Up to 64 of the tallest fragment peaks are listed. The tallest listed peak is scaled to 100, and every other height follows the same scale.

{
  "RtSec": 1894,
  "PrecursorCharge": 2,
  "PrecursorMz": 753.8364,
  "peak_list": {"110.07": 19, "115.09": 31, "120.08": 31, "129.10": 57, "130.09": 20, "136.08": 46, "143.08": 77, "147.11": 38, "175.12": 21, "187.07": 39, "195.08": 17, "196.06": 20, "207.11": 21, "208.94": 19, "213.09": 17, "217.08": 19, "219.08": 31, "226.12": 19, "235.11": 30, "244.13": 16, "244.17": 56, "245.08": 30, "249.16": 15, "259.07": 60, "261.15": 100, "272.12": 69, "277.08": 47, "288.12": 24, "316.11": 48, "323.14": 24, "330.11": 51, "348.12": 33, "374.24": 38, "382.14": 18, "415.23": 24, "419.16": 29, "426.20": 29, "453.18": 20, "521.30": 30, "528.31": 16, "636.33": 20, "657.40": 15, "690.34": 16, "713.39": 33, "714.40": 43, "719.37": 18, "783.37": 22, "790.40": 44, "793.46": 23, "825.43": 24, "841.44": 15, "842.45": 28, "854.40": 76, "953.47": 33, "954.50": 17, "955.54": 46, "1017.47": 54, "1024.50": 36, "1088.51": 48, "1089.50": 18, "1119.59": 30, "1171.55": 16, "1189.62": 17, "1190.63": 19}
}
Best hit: AAEM[Oxidation]AYAM[Oxidation]DFINK, probability 0.99
Formula: C65H99N15O22S2
Calculated monoisotopic mass: 1505.6531 Da
Precursor mass error: +3.4 ppm
Share of listed intensity explained: 53%
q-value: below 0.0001
Observed mass: 1505.658 Da
Residues the ladder does not order: none
Fragment assignments:
y1+	147.11
y2+	261.15
y3+	374.24
y4+	521.30
y5+	636.33
y6+	783.37
y7+	854.40
y8+	1017.47
y9+	1088.51
b2+	143.08
b3+	272.12
b4+	419.16
y1-H2O+	129.10
y1-NH3+	130.09
y6-CH4SO+	719.37
y7-CH4SO+	790.40
y8-CH4SO+	953.47
y9-CH4SO+	1024.50
y10-CH4SO+	1171.55
b5-CH4SO+	426.20
a2+	115.09
AEM[Oxidation]-H2O internal	330.11
AEM[Oxidation] internal	348.12
M[Oxidation]AY internal	382.14
M[Oxidation]AYA internal	453.18
imm(F)	120.08
imm(Y)	136.08

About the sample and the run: The digesting enzyme was trypsin. Note that the data were acquired on Q Exactive with HCD fragmentation.